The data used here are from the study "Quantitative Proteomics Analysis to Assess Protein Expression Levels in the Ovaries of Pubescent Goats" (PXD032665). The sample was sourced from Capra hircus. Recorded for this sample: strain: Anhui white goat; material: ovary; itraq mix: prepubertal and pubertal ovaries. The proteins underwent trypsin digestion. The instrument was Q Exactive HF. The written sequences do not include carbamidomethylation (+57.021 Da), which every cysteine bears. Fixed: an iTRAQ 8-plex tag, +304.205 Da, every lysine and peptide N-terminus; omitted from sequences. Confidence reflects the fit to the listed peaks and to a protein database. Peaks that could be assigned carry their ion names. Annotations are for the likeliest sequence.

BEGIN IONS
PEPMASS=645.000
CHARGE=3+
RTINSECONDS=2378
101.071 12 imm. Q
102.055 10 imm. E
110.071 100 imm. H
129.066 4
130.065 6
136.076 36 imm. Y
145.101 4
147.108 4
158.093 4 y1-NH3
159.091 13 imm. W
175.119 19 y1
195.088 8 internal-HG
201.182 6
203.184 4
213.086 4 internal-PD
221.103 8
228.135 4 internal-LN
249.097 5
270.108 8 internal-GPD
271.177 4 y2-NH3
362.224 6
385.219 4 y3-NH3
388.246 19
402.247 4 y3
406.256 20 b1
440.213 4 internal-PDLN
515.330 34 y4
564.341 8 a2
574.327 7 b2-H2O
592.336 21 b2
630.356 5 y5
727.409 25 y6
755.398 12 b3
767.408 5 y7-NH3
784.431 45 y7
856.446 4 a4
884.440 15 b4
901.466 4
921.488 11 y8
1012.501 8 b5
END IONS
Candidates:
#1 TWYEQHGPDLNLR	99%
Formula: C80[13C]7H129N24[15N]O25 | Observed mass: 1931.978 Da | Stretches of unproven order: N11-L12